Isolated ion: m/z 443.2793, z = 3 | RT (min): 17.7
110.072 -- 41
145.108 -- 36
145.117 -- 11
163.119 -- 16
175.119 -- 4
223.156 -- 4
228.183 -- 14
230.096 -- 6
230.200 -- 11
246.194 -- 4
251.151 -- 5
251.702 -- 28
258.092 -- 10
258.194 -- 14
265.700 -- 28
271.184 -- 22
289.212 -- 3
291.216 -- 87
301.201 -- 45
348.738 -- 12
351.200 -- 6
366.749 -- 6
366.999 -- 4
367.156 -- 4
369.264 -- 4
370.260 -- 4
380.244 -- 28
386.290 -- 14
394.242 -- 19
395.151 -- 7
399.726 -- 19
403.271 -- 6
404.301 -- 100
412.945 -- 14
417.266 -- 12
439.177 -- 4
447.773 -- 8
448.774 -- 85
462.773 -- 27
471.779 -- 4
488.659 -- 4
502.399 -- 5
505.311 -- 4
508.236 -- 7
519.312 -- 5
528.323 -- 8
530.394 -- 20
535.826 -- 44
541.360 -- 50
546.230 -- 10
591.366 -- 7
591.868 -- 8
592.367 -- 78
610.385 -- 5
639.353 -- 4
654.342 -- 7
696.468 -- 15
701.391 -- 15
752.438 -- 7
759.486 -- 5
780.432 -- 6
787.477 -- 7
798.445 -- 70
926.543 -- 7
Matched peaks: 291.22 (y1), 404.30 (y2), 541.36 (y3), 271.18 (y3++), 701.39 (y4), 351.20 (y4++), 798.45 (y5), 399.73 (y5++), 535.83 (y6++), 258.19 (b1), 530.39 (b2), 265.70 (b2++), 787.48 (b4), 394.24 (b4++), 462.77 (b5++), 519.31 (b6++), 386.29 (y2-H2O), 230.20 (a1), 502.40 (a2), 759.49 (a4), 223.16 (int. HL-CO), 230.10 (int. PC[+57.0215]-CO), 251.15 (int. HL), 258.09 (int. PC[+57.0215]), 370.26 (int. K[+144.1021]P), 395.15 (int. PC[+57.0215]H), 508.24 (int. PC[+57.0215]HL), 110.07 (H immonium)
What it could be: {"[+144.1021]-LK[+144.1021]PC[+57.0215]HLK[+144.1021]": "99%"}
Formula: C52[13C]9H106N15[15N]3O12S | Bonds covered: 6 of 6 | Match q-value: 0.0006 | Protein: Tetratricopeptide repeat protein 4 (TTC4, O95801) | Position in protein: 146-152 | Organism: Homo sapiens | Measured neutral mass: 1326.816 Da | Order taken from the database: none

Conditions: The biological source of the sample is Homo sapiens. Digested with trypsin. These spectra were measured on LTQ Orbitrap Velos.